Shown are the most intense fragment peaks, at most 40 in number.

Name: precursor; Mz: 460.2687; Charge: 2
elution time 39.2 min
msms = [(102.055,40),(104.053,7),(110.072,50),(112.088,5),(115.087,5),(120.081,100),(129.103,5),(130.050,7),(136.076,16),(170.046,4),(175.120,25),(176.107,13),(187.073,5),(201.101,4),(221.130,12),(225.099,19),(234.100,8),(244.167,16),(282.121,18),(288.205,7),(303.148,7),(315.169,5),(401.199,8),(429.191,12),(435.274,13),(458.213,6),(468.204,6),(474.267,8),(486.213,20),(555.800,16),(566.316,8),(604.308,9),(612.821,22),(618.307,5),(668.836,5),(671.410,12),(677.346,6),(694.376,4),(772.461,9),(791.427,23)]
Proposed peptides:
  FTSLNLPK	0.90
PTMs: none
Formula: C43H70N10O12
Calculated monoisotopic mass: 918.5175 Da
Error: +5.8 ppm
Intensity explained: 27%
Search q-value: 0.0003
Residues whose order the peaks leave open: S3-L6, P7-K8
Ions assigned: 244.17 is y(2), 671.41 is y(6), 772.46 is y(7), 129.10 is y(1)-18, 221.13 is a(2), 120.08 is Imm-F

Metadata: Sample origin: Saccharomyces cerevisiae. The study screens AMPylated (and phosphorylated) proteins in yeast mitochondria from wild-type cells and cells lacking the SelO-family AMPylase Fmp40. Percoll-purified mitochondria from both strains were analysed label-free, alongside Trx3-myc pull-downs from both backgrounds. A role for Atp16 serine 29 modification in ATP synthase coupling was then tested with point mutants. Sample details: material: mitochondria; genotype: fmp40 deletion; method: Orbitrap Exploris 480, DDA positive mode. Digestion: trypsin. Precursor fragmentation: HCD.